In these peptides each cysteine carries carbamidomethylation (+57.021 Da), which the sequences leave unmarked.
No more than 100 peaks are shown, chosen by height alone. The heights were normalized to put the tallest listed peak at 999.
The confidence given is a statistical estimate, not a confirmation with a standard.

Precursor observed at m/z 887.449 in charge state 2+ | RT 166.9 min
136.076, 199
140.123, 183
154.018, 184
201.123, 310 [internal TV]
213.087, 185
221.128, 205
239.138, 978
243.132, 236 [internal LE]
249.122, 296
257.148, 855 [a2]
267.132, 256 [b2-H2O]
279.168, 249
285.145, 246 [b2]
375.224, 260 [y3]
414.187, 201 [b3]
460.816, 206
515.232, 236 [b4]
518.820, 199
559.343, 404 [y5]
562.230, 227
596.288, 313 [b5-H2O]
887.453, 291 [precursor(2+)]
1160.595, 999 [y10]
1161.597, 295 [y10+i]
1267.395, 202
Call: (ac)-ELETVCNDVLALLDK
ID confidence: very weak
Measured neutral mass: 1772.883 Da

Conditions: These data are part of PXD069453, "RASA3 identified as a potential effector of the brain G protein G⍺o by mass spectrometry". Sampled organism(s): Mus musculus. The sample: material: whole brain lysate immunoprecipitate; treatment: anti-Gαo IP, GDP; dose: 100 µM nucleotide; extract: gel plug in-gel tryptic digest. Protein digestion was performed with trypsin. The mass spectrometer used was Q Exactive Plus, with HCD as the fragmentation method.